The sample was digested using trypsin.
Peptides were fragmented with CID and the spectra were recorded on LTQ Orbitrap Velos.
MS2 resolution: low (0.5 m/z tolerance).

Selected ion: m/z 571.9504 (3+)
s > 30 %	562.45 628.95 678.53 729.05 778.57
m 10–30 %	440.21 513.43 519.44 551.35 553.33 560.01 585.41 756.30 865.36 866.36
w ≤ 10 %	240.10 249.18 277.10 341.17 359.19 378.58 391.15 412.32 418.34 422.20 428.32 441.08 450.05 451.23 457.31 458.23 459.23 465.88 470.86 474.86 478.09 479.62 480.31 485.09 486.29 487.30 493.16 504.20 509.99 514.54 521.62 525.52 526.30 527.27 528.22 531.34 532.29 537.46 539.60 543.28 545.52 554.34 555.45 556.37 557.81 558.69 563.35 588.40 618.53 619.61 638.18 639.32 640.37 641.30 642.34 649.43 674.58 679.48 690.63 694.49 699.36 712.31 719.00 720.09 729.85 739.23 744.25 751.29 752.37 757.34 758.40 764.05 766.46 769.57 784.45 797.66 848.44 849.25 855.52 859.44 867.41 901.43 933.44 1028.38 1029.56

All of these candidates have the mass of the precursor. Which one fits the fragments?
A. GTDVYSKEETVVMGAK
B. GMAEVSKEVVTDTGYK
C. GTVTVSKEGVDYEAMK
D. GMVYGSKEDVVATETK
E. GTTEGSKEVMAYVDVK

C: GTVTVSKEGVDYEAMK. b and y ion matches: 6 for A, 3 for B, 22 for C, 6 for D and 4 for E.

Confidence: 0.99
Peak annotations:
- 359.19: b4
- 440.21: b5-H2O
- 441.08: b5-H2O isotope
- 458.23: b5
- 459.23: b5 isotope
- 470.86: b10-H2O++
- 519.44: y14+++
- 553.33: y15+++
- 585.41: y10++
- 628.95: y11++
- 641.30: y5
- 642.34: y5 isotope
- 678.53: y12++
- 729.05: y13++
- 756.30: y6
- 757.34: y6 isotope
- 778.57: y14++
- 855.52: y7
- 859.44: b9